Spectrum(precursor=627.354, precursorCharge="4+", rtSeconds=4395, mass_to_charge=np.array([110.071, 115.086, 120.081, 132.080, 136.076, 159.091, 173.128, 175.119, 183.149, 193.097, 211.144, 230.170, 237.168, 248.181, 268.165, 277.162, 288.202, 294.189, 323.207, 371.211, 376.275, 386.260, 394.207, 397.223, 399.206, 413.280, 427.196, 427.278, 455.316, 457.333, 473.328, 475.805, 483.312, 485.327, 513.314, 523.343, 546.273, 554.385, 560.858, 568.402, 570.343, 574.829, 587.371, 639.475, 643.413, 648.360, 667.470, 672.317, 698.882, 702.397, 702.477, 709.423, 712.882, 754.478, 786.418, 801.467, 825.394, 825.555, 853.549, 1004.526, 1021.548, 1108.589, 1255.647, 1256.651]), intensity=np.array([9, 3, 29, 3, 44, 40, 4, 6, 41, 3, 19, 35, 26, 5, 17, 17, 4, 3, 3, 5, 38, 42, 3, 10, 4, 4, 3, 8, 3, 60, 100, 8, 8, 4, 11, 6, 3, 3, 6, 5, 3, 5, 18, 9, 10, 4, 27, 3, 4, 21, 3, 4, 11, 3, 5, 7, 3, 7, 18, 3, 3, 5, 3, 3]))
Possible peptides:
* VK(tmt)PIWPIGMFSGYVDNPK(tmt) 99%
Mods: a TMT 6/10/11-plex tag on K2 and a TMT 6/10/11-plex tag on K18
Formula: C114[13C]8H186N24[15N]2O28S
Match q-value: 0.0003
From protein: Acyl-coenzyme A synthetase ACSM2, mitochondrial (Acsm2, Q8K0L3)
Residues: 415-432
Taxon: Mus musculus
Residues the ladder does not order: V1-K2, I7-G8, G12-Y13
Marked peaks:
120.081 → imm. F
136.076 → imm. Y
159.091 → imm. W
183.149 → int(PI-CO)
211.144 → int(PI)
230.170 → tag ion
237.168 → y2++
268.165 → int(PIG)
294.189 → y3++
376.275 → y1
397.223 → int(PIW)
399.206 → int(PIGM)
427.278 → b5++
455.316 → y2-H2O
457.333 → b2
473.328 → y2
475.805 → b6++
523.343 → b7-H2O++
546.273 → int(PIGMF)
554.385 → b3
560.858 → b8++
568.402 → int(K(tmt)PI)
570.343 → y3-NH3
587.371 → y3
639.475 → a4
667.470 → b4
702.397 → y4
754.478 → int(K(tmt)PIW)
801.467 → y5
825.555 → a5
853.549 → b5
1004.526 → y7-NH3
1021.548 → y7
1108.589 → y8
1255.647 → y9
1256.651 → y9 isotope

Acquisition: Source species: Mus musculus. Experimental condition: strain: C57BL/6N; sex: male and female mixed in TMT set. Proteins were cut into peptides with trypsin. The instrument in this experiment was Orbitrap Exploris 240; ions were fragmented by HCD.